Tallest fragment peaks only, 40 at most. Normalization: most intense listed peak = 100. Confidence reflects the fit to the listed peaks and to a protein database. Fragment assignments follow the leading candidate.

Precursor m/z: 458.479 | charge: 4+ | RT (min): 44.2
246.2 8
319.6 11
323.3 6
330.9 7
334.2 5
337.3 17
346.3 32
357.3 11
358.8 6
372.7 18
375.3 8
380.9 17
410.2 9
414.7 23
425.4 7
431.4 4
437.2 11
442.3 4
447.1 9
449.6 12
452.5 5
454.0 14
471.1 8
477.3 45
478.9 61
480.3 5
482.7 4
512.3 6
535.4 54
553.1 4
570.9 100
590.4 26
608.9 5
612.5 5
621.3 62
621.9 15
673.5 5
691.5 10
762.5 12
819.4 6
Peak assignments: 246.2 y2; 319.6 y7 3+; 346.3 b4 2+; 357.3 y3-H2O or y8 3+; 375.3 y3; 380.9 y9 3+; 410.2 y6 2+; 414.7 y10 3+; 454.0 parent-H2O 4+; 477.3 b2; 478.9 y7 2+; 512.3 y4; 535.4 y8 2+; 570.9 y9 2+; 590.4 b3; 612.5 y10-H2O 2+; 621.3 y10 2+; 673.5 b4-H2O; 691.5 b4; 762.5 b5; 819.4 y6
Sequence: [TMT6plex]-SC[Carbamidomethyl]LTAIHC[Carbamidomethyl]FHEAR
Confidence: firm, 99%
Modified residues: a TMT 6/10/11-plex tag on the N-terminus, carbamidomethylation on C2 and carbamidomethylation on C8 | Chemical formula: C75[13C]4H124N23[15N]O22S2 | Cleavages seen: 9 of 12 | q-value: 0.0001 | Source protein: Tastin (TROAP, Q12815) | Residues: 717-729 | Stretches of unproven order: S1-C2, C8-F9, A12-R13

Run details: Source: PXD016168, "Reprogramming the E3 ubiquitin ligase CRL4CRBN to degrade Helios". Derived from Homo sapiens. The sample: run type: fraction series; strain: Jurkat; material: cells; health: T-cell acute lymphoblastic leukemia cell line; time: 4 hours; tmt channels: vehicle (DMSO) x3, ALV1 1 µM, ALV2 1 µM; fraction: 19. Enzyme used for proteolysis: trypsin. These are CID spectra acquired on Orbitrap Fusion Lumos. Fragments were measured at unit resolution, so match them within 0.5 m/z.